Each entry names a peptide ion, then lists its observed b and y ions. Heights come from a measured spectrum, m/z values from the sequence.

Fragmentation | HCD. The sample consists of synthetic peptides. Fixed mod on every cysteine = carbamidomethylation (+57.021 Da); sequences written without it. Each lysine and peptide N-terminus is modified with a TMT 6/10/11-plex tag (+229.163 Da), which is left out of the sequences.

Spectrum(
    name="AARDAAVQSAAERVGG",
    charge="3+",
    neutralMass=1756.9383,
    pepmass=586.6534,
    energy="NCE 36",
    mzs=[133.0608,232.1292,264.6764,301.2073,322.1899,357.7084,388.2303,393.2270,442.7612,506.7905,517.2729,550.3065,585.8251,588.3100,621.3436,659.3471,685.8649,729.3764,746.3792,785.4467,874.4377,884.5151,973.5061,1044.5432,1115.5803],
    intensities=[0.16,0.08,0.10,0.07,0.65,0.08,0.36,0.25,0.40,0.54,0.14,0.50,0.69,0.47,0.64,0.43,0.40,0.11,1.00,0.10,0.58,0.08,0.19,0.07,0.25],
    assignment=["y2","y3","b3 2+","b1","b4 2+","b5 2+","y4","b6 2+","b7 2+","b8 2+","y5","b9 2+","b10 2+","y6","b11 2+","y7","b12 2+","y15 2+","y8","b6","y9","b7","y10","y11","y12"]
)

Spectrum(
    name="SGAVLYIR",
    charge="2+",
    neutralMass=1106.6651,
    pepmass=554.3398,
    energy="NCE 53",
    mzs=[175.1190,288.2030,317.2022,374.2237,445.2608,451.2664,544.3292,564.3504,657.4133,791.4774],
    intensities=[0.51,0.06,0.09,0.24,1.00,0.04,0.58,0.02,0.09,0.01],
    assignment=["y1","y2","b1","b2","b3","y3","b4","y4","b5","y7"]
)

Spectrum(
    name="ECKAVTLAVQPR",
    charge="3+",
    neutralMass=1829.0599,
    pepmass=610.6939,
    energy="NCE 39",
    mzs=[175.1190,272.1717,359.2128,400.2303,438.7543,474.2729,499.2987,519.2435,523.8071,570.3358,574.3309,630.8729,656.4191,666.3915,683.4199,715.9257,736.4344,779.9550,784.4676,883.5359,954.5731],
    intensities=[0.44,0.26,0.21,0.07,0.12,0.33,0.08,0.07,0.33,0.17,0.59,0.59,0.06,1.00,0.10,0.20,0.25,0.14,0.27,0.09,0.12],
    assignment=["y1","y2","b1","y3","b3 2+","b4 2+","y4","b2","b5 2+","y5","b6 2+","b7 2+","y10 2+","b8 2+","y6","b9 2+","y11 2+","b10 2+","y7","y8","y9"]
)

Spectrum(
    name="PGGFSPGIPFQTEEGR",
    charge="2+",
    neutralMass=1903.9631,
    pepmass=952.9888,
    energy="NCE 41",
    mzs=[175.1190,232.1404,361.1830,384.2444,441.2659,490.2256,588.3343,591.2733,675.3663,719.3318,772.4191,829.4406,866.4003,942.5247,963.4531,1076.5371,1133.5586,1186.6458,1230.6113,1317.6433,1521.7333],
    intensities=[0.63,1.00,0.55,0.38,0.75,0.18,0.69,0.19,0.70,0.11,0.02,0.86,0.04,0.37,0.46,0.04,0.06,0.03,0.23,0.05,0.02],
    assignment=["y1","y2","y3","b2","b3","y4","b4","y5","b5","y6","b6","b7","y7","b8","y8","y9","y10","b10","y11","y12","y14"]
)